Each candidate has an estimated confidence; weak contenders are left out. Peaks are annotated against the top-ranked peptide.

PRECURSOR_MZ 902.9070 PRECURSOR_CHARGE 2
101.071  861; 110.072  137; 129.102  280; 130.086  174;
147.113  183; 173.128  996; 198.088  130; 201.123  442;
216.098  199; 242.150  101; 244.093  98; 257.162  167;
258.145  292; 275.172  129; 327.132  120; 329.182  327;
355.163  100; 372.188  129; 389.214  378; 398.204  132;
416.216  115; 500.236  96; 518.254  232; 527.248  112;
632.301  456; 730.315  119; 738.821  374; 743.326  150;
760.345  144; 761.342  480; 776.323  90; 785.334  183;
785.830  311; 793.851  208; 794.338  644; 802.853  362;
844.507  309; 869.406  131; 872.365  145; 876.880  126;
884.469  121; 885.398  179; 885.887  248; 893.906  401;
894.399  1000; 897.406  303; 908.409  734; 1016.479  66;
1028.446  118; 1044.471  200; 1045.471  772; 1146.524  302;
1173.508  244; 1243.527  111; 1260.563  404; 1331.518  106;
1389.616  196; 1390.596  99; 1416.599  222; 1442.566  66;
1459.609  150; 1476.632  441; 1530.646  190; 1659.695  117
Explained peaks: 147.113 -> y_1 +K; 275.172 -> y_2 +Q; 389.214 -> y_3 +N; 518.254 -> y_4 +E; 632.301 -> y_5 +N; 761.342 -> y_6 +E; 908.409 -> y_7 +F; 1045.471 -> y_8 +H; 1146.524 -> y_9 +T; 1260.563 -> y_10 +N; 1389.616 -> y_11 +E; 1476.632 -> y_12 +S; 738.821 -> y_12++; 802.853 -> y_13++ +Q; 201.123 -> b_2 +SL; 329.182 -> b_3 +Q; 416.216 -> b_4 +S; 760.345 -> b_7 +ENT; 897.406 -> b_8 +H; 1044.471 -> b_9 +F; 1173.508 -> b_10 +E; 1416.599 -> b_12 +NE; 1530.646 -> b_13 +N; 129.102 -> y_1-H2O; 130.086 -> y_1-NH3; 257.162 -> y_2-H2O; 258.145 -> y_2-NH3; 372.188 -> y_3-NH3; 1028.446 -> y_8-NH3; 1243.527 -> y_10-NH3; 1459.609 -> y_12-NH3; 730.315 -> y_12-NH3++; 793.851 -> y_13-H2O++; 794.338 -> y_13-NH3++; 398.204 -> b_4-H2O; 527.248 -> b_5-H2O; 743.326 -> b_7-NH3; 173.128 -> a_2; 869.406 -> a_8; 1016.479 -> a_9; 893.906 -> parent-H2O++; 894.399 -> parent-NH3++; 198.088 -> internal QS-H2O; 216.098 -> internal QS; 242.150 -> internal LQ; 244.093 -> internal EN; 101.071 -> imm Q; 110.072 -> imm H
Possible identities:
- SLQSENTHFENENQK	99%
Elemental formula: C74H113N23O30
Error: -1.6 ppm
Matched intensity: 86%
Bond coverage: 13 of 14
Protein match: Melanoma inhibitory activity protein 2 (MIA2, Q96PC5)
Species: Homo sapiens
Order not fixed by the main ion series: S1-L2

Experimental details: The sample originates from Homo sapiens. Sample conditions: method: Q Exactive, LC-MS/MS. Fragmentation = HCD.